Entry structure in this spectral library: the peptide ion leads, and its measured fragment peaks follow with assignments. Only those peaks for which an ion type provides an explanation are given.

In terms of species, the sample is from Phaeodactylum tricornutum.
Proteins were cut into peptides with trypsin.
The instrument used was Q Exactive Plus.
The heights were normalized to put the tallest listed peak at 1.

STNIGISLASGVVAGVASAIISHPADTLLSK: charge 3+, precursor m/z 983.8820
844.48,"1.00" <y8>;
303.13,"0.88" <b3>;
1523.83,"0.84" <y15>;
1679.94,"0.61" <y17>;
1181.65,"0.59" <y11>;
1068.57,"0.58" <y10>;
1452.80,"0.57" <y14>;
228.13,"0.50" <internal NI>;
285.12,"0.44" <b3-H2O>;
1294.74,"0.44" <y12>;
1750.97,"0.44" <y18>;
1850.02,"0.37" <y19>;
981.54,"0.36" <y9>;
315.17,"0.22" <internal ASGV>;
234.14,"0.21" <y2>;
569.29,"0.21" <b6-NH3>;
285.15,"0.20" <internal NIG>;
455.22,"0.19" <b5-H2O>;
586.32,"0.19" <b6>;
1365.76,"0.18" <y13>;
1622.91,"0.18" <y16>;
388.22,"0.18" <a4>;
347.23,"0.16" <y3>;
398.20,"0.16" <b4-H2O>;
416.21,"0.16" <b4>;
473.23,"0.14" <b5>;
258.15,"0.13" <internal GIS>;
299.17,"0.13" <internal AGVA>;
561.36,"0.13" <y5>;
1003.55,"0.12" <y21++>;
456.21,"0.11" <b5-NH3>;
414.23,"0.11" <y8-NH3++>;
327.20,"0.11" <internal GVVA>;
343.20,"0.11" <internal SGVV>;
216.10,"0.10" <internal TN>;
244.13,"0.10" <internal SGV>
Estimated confidence: 99%

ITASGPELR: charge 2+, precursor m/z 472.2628
86.10,"1.00" <immonium L/I>;
729.38,"0.33" <y7>;
187.14,"0.26" <a2>;
658.35,"0.19" <y6>;
197.13,"0.19" <b2-H2O>;
830.43,"0.17" <y8>;
215.14,"0.15" <b2>;
70.07,"0.14" <immonium P>;
175.12,"0.13" <y1>;
288.20,"0.10" <y2>;
571.32,"0.10" <y5>;
74.06,"0.07" <immonium T>;
145.10,"0.07" <internal TA-CO>;
84.04,"0.06" <immonium E-H2O>;
173.09,"0.05" <internal TA>;
514.30,"0.05" <y4>;
268.16,"0.04" <b3-H2O>;
102.05,"0.04" <immonium E>;
159.08,"0.03" <internal AS>;
257.65,"0.03" <y4++>;
155.08,"0.02" <internal GP>;
127.09,"0.02" <internal GP-CO>;
812.42,"0.02" <y8-H2O>;
711.37,"0.02" <y7-H2O>;
554.29,"0.02" <y5-NH3>;
112.09,"0.02" <immonium R-NH3>;
158.09,"0.02" <y1-NH3>;
227.10,"0.02" <internal PE>;
497.27,"0.02" <y4-NH3>;
271.18,"0.01" <y2-NH3>;
284.12,"0.01" <internal GPE>;
406.71,"0.01" <y8-H2O++>
Estimated confidence: 99%

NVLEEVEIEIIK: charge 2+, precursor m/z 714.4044
186.12,"1.00" <a2>;
214.12,"0.50" <b2>;
243.13,"0.17" <internal LE>;
1214.69,"0.16" <y10>;
1101.60,"0.15" <y9>;
327.20,"0.14" <b3>;
372.18,"0.13" <internal LEE>;
129.10,"0.12" <y1-H2O>;
147.11,"0.12" <y1>;
972.56,"0.11" <y8>;
471.25,"0.09" <internal VLEE>;
502.32,"0.09" <y4>;
215.14,"0.09" <internal LE-CO>;
260.20,"0.08" <y2>;
744.45,"0.08" <y6>;
373.28,"0.07" <y3>;
615.41,"0.07" <y5>;
201.12,"0.07" <internal EV-CO>;
229.12,"0.06" <internal EV>;
185.16,"0.06" <internal VL-CO>;
102.06,"0.05" <immonium E>;
130.09,"0.05" <y1-NH3>;
358.16,"0.05" <internal EEV>;
485.26,"0.05" <internal EIEI>;
213.16,"0.05" <internal VL>;
487.20,"0.04" <internal EEVE>;
259.09,"0.03" <internal EE>;
356.22,"0.03" <internal IEI>;
1083.60,"0.03" <y9-H2O>;
310.18,"0.03" <b3-NH3>;
309.19,"0.03" <b3-H2O>;
342.20,"0.03" <internal VLE>
Estimated confidence: 99%

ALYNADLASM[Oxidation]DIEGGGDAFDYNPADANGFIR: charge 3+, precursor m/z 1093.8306
960.49,"1.00" <y9>;
677.37,"0.51" <y6>;
1074.53,"0.29" <y10>;
1353.63,"0.25" <y12 13C>;
1352.62,"0.25" <y12>;
792.40,"0.22" <y7>;
1237.60,"0.18" <y11>;
863.43,"0.15" <y8>;
606.33,"0.14" <y5>;
480.74,"0.13" <y9++>;
1499.68,"0.13" <y13>;
492.29,"0.12" <y4>;
648.29,"0.12" <b6>;
278.11,"0.11" <internal YN>;
288.20,"0.11" <y2>;
287.10,"0.10" <internal GGGD>;
832.42,"0.10" <b8>;
815.39,"0.10" <b8-NH3>;
1181.52,"0.09" <b11>;
464.18,"0.09" <internal YNAD>;
943.46,"0.08" <y9-NH3>;
301.11,"0.08" <internal NAD>;
284.12,"0.08" <internal PAD>;
533.27,"0.07" <b5>;
761.38,"0.05" <b7>;
348.19,"0.04" <b3>;
744.35,"0.04" <b7-NH3>;
421.13,"0.04" <internal ASM[Oxidation]D>;
334.14,"0.04" <internal DAF>;
350.10,"0.03" <internal SM[Oxidation]D>;
263.10,"0.03" <internal FD>;
358.13,"0.03" <internal DANG>
Estimated confidence: 90%

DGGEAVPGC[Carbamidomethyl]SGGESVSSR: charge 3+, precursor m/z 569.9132
865.40,"1.00" <y9>;
535.28,"0.95" <y5>;
590.25,"0.92" <y12++>;
778.37,"0.87" <y8>;
1082.45,"0.78" <y11>;
430.16,"0.74" <b5>;
349.18,"0.63" <y3>;
155.08,"0.54" <internal PG>;
258.11,"0.51" <internal GEA>;
133.04,"0.44" <immonium C(cam)>;
721.34,"0.44" <y7>;
230.08,"0.43" <b3>;
359.12,"0.42" <b4>;
187.07,"0.40" <internal GE>;
175.12,"0.37" <y1>;
412.14,"0.33" <b5-H2O>;
173.06,"0.30" <b2>;
448.25,"0.30" <y4>;
1025.43,"0.29" <y10>;
244.09,"0.27" <internal GGE>;
201.09,"0.23" <internal EA>;
341.11,"0.23" <b4-H2O>;
664.32,"0.20" <y6>;
127.09,"0.20" <internal PG-CO>;
529.22,"0.18" <b6>;
145.06,"0.15" <a2>;
331.12,"0.14" <a4>;
262.15,"0.13" <y2>;
212.07,"0.12" <b3-H2O>;
501.23,"0.12" <a6>;
847.39,"0.12" <y9-H2O>;
581.25,"0.11" <y12-H2O++>;
158.09,"0.11" <y1-NH3>;
402.15,"0.11" <internal PGC[Carbamidomethyl]S>;
159.08,"0.10" <internal GE-CO>;
187.11,"0.10" <internal SV>;
159.11,"0.09" <internal SV-CO>;
511.22,"0.09" <b6-H2O>
Estimated confidence: 99%

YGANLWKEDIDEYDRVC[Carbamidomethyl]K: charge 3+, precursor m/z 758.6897
221.09,"1.00" <b2>;
1084.46,"0.72" <y8>;
969.44,"0.59" <y7>;
159.09,"0.57" <immonium W>;
840.40,"0.52" <y6>;
1441.62,"0.47" <y11>;
785.36,"0.45" <y12++>;
356.19,"0.40" <internal GANL>;
878.40,"0.37" <y13++>;
562.31,"0.36" <y4>;
243.11,"0.35" <internal GAN>;
677.34,"0.34" <y5>;
344.14,"0.33" <internal DID>;
193.10,"0.33" <a2>;
1312.58,"0.30" <y10>;
307.14,"0.28" <y2>;
292.13,"0.28" <b3>;
1056.49,"0.25" <y17++ 13C>;
1197.55,"0.25" <y9>;
406.17,"0.24" <b4>;
1077.49,"0.24" <b9>;
186.09,"0.22" <internal AN>;
200.14,"0.21" <internal NL-CO>;
485.23,"0.20" <y7++>;
1569.71,"0.19" <y12>;
315.18,"0.17" <internal WK>;
660.31,"0.17" <y5-NH3>;
491.26,"0.17" <a5>;
228.13,"0.16" <internal NL>;
519.25,"0.16" <b5>;
476.22,"0.15" <y7-H2O++>;
281.66,"0.14" <y4++>;
951.43,"0.14" <y7-H2O>;
721.31,"0.14" <y11++>;
1055.99,"0.14" <y17++>;
1027.48,"0.14" <y16++>;
705.33,"0.14" <b6>;
559.24,"0.13" <internal WKED>;
712.30,"0.13" <y11-H2O++>;
502.22,"0.12" <b5-NH3>
Estimated confidence: 99%